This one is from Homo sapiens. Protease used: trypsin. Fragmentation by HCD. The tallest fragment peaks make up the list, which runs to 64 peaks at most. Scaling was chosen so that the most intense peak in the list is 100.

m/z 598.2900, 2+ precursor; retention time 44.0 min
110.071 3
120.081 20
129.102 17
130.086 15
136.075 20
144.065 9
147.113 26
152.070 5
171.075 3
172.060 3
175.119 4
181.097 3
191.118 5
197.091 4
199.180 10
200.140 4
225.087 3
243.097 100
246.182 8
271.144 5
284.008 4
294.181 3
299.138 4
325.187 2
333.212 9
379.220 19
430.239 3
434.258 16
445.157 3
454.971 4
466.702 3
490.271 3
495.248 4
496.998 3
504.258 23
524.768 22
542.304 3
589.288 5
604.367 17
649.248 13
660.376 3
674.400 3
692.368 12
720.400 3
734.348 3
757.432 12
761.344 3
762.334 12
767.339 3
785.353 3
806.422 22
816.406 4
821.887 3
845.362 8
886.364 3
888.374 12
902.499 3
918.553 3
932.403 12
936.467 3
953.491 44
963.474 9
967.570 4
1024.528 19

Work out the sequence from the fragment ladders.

The precursor m/z of 598.2900 at charge 2+ translates to a neutral mass of 1194.565 Da.

The y ladder begins at 19.018 (water plus a proton) and is read from the C-terminus:
y1 147.113: +128.095 = K
y2 246.182: +99.069 = V
y3 333.212: +87.030 = S
y4 434.258: +101.046 = T
y6 604.367: +170.109 = a gap (could be A + V, or G + L/I, in either order)
y8 806.422: +202.055 = a gap (could be D + S, in either order)
y9 953.491: +147.069 = F
y10 1024.528: +71.037 = A
Taking the last y ion from MH+ leaves 171.04 = a gap (could be G + N, in either order)

Starting from a proton (1.007), the b series reads from the N-terminus:
b? 172.060: +171.053 = a gap (could be G + N, in either order)
b? 243.097: +71.037 = A
b? 649.248: +406.151 = residues left unassigned
b? 762.334: +113.086 = L/I

Between the cleavages of b 649.248 and y 604.367, by the precursor mass: 57.04 = G

What the steps support is [gap 171.053]AF[gap 202.055]GLTSVK; they leave the rest open. L = Leu or Ile.

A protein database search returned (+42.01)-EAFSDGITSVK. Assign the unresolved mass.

(+42.01)-E accounts for the 171.053 gap (calc. 171.053).
SD accounts for the 202.055 gap (calc. 202.059).
The peptide's calculated mass is 1194.577 Da.

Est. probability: 90%
Peaks accounted for: [(120.081, "imm(F)"), (129.102, "y1-H2O"), (130.086, "y1-NH3"), (144.065, "a1"), (147.113, "y1"), (172.060, "b1"), (225.087, "b2-H2O"), (243.097, "b2"), (246.182, "y2"), (333.212, "y3"), (434.258, "y4"), (504.258, "y10-NH3++"), (589.288, "parent-H2O++"), (604.367, "y6"), (649.248, "b6"), (762.334, "b7"), (806.422, "y8"), (845.362, "b8-H2O"), (932.403, "b9-H2O"), (936.467, "y9-NH3"), (953.491, "y9"), (1024.528, "y10")]